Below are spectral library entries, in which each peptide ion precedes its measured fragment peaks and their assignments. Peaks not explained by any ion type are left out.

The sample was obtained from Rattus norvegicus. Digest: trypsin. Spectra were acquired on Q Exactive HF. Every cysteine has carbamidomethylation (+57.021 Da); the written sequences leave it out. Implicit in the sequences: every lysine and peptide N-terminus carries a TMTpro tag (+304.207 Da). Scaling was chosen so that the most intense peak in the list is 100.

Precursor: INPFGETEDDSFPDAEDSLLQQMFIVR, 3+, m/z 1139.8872
[120.0806, 48] [immonium F];
[175.1187, 37] [y1];
[185.0918, 7] [internal-PD-CO];
[213.0867, 28] [internal-PD];
[231.0973, 9] [internal-ET];
[274.1873, 22] [y2];
[284.1238, 19] [internal-PDA];
[305.2141, 6] [intact tag];
[346.1241, 6] [internal-TED];
[387.2711, 23] [y3];
[390.3033, 10] [a1];
[413.1663, 19] [internal-PDAE];
[418.2982, 38] [b1];
[461.1509, 7] [internal-TEDD];
[528.1931, 24] [internal-PDAED];
[532.3413, 100] [b2];
[534.3398, 30] [y4];
[615.2255, 9] [internal-PDAEDS];
[629.3939, 12] [b3];
[665.3800, 27] [y5];
[748.4675, 25] [a4];
[776.4626, 74] [b4];
[793.4382, 45] [y6];
[833.4846, 39] [b5];
[904.4708, 12] [y7-NH3];
[921.4966, 71] [y7];
[934.5305, 7] [a6];
[962.5263, 76] [b6];
[1034.5807, 70] [y8];
[1045.5627, 13] [b7-H2O];
[1063.5729, 25] [b7];
[1147.6656, 23] [y9];
[1174.6053, 8] [b8-H2O];
[1192.6180, 16] [b8];
[1234.6973, 46] [y10];
[1349.7242, 38] [y11];
[1404.6580, 6] [b10-H2O];
[1422.6707, 17] [b10];
[1478.7678, 21] [y12];
[1491.6918, 23] [b11-H2O];
[1509.7026, 24] [b11];
[1549.8036, 23] [y13];
[1628.7756, 12] [a12];
[1638.7589, 15] [b12-H2O];
[1656.7708, 22] [b12];
[1664.8296, 11] [y14];
[1743.8652, 6] [y15-H2O];
[1761.8831, 83] [y15]
Conf.: very strong

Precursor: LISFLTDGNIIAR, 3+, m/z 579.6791
[120.0807, 100] [immonium F];
[158.0921, 3] [y1-NH3];
[175.1188, 13] [y1];
[215.1386, 4] [internal-LT];
[217.0817, 3] [internal-TD];
[246.1559, 7] [y2];
[305.2144, 21] [intact tag];
[359.2400, 11] [y3];
[388.1460, 3] [internal-TDGN];
[390.3034, 6] [a1];
[418.2982, 31] [b1];
[472.3236, 6] [y4];
[531.3821, 24] [b2];
[586.3669, 4] [y5];
[600.4036, 38] [b3-H2O];
[618.4141, 51] [b3];
[643.3883, 43] [y6];
[737.4885, 14] [a4];
[747.4730, 19] [b4-H2O];
[758.4149, 36] [y7];
[765.4824, 38] [b4];
[841.4498, 7] [y8-H2O];
[859.4622, 60] [y8];
[878.5687, 9] [b5];
[954.5388, 5] [y9-H2O];
[972.5478, 11] [y9]
Conf.: very strong